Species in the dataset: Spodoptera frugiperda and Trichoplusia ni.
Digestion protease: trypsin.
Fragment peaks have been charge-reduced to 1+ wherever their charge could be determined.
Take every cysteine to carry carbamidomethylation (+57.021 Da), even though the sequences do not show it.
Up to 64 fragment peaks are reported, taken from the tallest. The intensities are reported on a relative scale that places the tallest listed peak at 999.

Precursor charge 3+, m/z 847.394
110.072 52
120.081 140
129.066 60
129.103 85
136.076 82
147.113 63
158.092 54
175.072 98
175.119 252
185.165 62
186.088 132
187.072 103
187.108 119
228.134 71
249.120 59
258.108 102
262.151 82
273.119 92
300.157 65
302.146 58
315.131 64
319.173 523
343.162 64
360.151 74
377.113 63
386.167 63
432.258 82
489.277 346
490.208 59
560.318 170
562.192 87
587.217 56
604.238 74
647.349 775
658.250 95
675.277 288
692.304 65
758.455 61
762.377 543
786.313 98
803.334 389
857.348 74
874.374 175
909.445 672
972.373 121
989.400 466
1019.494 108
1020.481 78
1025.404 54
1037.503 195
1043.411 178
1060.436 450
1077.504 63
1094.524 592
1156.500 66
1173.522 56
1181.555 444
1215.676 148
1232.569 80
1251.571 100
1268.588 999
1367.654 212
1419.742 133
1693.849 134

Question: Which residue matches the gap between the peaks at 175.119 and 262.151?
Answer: Here the gap is 87.032, a match for serine (S) with its residue mass of 87.032.

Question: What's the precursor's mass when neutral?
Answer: By the relation M = (m/z − 1.00728) × 3, M is 2539.160 Da.

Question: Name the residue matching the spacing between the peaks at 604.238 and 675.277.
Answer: A residue mass of 71.037, that of alanine (A), matches the observed gap of 71.039.

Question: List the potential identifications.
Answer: INDM[+15.9949]NAQADALVSSGQFDSAGIGSR
P(correct): 0.99

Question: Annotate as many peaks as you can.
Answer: y13 1268.59 | y7 647.35 | y9 909.45 | y11 1094.52 | y8 762.38 | y3 319.17 | b9 989.40 | b10 1060.44 | y12 1181.56 | b7 803.33 | y5 489.28 | b6 675.28 | y1 175.12 | y14 1367.65 | y10 1037.50 | b10-NH3 1043.41 | b8 874.37 | y6 560.32 | F immonium 120.08 | internal NA 186.09 | b9-NH3 972.37 | internal VS 187.11 | y10-H2O 1019.49 | internal AD 187.07 | internal ADA 258.11 | y13-NH3 1251.57 | b7-NH3 786.31 | internal SS 175.07 | b6-NH3 658.25 | internal SGQ 273.12 | y4 432.26 | y2 262.15 | y10-NH3 1020.48 | b5 604.24 | b8-NH3 857.35 | internal SSGQ 360.15 | b2 228.13 | b11-NH3 1156.50 | internal DAL 300.16 | internal QAD 315.13 | b3 343.16 | y11-NH3 1077.50 | internal NDM[+15.9949] 377.11 | internal AQAD 386.17 | internal AG 129.07 | y3-NH3 302.15 | b5-NH3 587.22 | b11 1173.52 | y1-NH3 158.09

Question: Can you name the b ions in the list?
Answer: b2, b3, b5, b6, b7, b8, b9, b10 and b11.

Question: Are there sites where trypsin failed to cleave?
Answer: The peptide contains none.

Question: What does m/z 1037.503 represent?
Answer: Peak at m/z 1037.503, assigned y10: the last 10 residues (QFDSAGIGSR), charge 1+.